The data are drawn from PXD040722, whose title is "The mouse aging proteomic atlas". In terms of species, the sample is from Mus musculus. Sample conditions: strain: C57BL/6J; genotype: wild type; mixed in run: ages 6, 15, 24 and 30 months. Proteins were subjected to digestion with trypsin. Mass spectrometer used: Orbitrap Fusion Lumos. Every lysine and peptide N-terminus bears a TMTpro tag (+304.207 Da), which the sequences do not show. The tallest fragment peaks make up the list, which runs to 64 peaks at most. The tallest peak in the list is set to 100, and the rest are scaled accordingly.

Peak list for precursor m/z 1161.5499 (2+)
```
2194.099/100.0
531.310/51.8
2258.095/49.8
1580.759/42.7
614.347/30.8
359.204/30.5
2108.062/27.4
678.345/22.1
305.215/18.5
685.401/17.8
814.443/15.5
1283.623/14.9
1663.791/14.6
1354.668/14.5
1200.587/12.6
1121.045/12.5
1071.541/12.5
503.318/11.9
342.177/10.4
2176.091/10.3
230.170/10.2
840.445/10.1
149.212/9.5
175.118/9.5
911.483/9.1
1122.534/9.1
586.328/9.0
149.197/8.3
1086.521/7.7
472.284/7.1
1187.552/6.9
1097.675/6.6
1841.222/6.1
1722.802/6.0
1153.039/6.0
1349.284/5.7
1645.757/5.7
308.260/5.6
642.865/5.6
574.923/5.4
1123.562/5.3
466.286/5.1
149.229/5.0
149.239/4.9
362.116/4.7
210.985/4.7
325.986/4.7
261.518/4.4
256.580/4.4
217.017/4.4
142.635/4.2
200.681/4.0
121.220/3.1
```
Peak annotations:
y1 175.118
y3 359.204
y4 472.284
y5 586.328
y6 685.401
y7 814.443
y9 1071.541
y10 1200.587
b2 531.310
b3 678.345
y3-17 342.177
y11-64 1283.623
y12-64 1354.668
y14-64 1580.759
b3-64 614.347
b5-64 840.445
b6-64 911.483
b8-64 1187.552
a2 503.318
precursor-17(2+) 1153.039
tag ion 305.215
Ranking:
1. PEM(+15.99)PEAM(+15.99)EQEEVNIPSR - confident, 99%
Modifications: oxidation on M3 and oxidation on M7 | Molecular formula: C90[13C]7H157N23[15N]2O36S2 | Calculated mass: 2321.0840 Da | Cleavages seen: 10 of 16 | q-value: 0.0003 | Protein's organism: Mus musculus | Observed mass: 2321.085 Da | Residues the ladder does not order: P1-E2, P4-M7, Q9-E10, P15-S16